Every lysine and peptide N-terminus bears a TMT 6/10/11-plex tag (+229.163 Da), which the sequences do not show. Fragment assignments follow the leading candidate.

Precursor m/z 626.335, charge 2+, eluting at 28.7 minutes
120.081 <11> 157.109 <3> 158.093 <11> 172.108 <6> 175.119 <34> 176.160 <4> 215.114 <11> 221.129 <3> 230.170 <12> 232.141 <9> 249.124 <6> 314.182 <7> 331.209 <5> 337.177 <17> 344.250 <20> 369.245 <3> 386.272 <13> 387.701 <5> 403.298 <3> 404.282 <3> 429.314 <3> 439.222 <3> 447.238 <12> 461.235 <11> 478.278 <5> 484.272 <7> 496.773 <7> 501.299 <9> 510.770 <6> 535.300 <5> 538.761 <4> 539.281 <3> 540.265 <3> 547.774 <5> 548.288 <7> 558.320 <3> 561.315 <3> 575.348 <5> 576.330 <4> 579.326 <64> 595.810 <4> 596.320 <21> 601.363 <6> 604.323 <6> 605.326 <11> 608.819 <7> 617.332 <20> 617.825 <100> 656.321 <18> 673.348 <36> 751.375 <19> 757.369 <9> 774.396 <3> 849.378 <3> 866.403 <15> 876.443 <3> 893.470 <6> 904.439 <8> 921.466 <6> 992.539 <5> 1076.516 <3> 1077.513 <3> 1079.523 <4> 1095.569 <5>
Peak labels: y1 +R 175.119, y2 +G 232.141, y3 +V 331.209, y4 +F 478.278, y5 +T 579.326, y7 +GD 751.375, y8 +D 866.403, b1 +R 386.272, b2 +D 501.299, b3 +G 558.320, b4 +D 673.348, b4^2+ 337.177, b5 +T 774.396, b5^2+ 387.701, b6 +F 921.466, b6^2+ 461.235, b7^2+ +V 510.770, b8^2+ +G 539.281, y1-18 157.109, y1-17 158.093, y2-17 215.114, y3-17 314.182, y5-18 561.315, y8-17 849.378, b2-17 484.272, b4-17 656.321, b5-17 757.369, b6-17 904.439, a6 893.470, p-18^2+ 617.332, p-17^2+ 617.825, internal TF-28 221.129, internal TF 249.124, Imm-F 120.081, tag ion 230.170
Sequence: RDGDTFVGR, high
Mods: only the fixed ones
Share of listed intensity explained: 74%
Bond coverage: 8 of 8
Source protein: CG7409 (Dmel\CG7409, Q9VSA9)
Position in protein: 91-99
Measured neutral mass: 1250.655 Da

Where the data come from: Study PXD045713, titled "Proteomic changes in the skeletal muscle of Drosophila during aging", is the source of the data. Source species: Drosophila melanogaster. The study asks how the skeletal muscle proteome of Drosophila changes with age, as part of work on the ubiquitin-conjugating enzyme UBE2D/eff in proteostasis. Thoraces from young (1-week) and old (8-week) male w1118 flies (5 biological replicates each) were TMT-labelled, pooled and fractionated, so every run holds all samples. Experimental condition: run type: fraction series; strain: w1118; material: thorax (skeletal muscle), male; mixed conditions: age 1 week and 8 weeks; fraction: 3. The digesting enzyme was trypsin. Acquired on Orbitrap Fusion with HCD.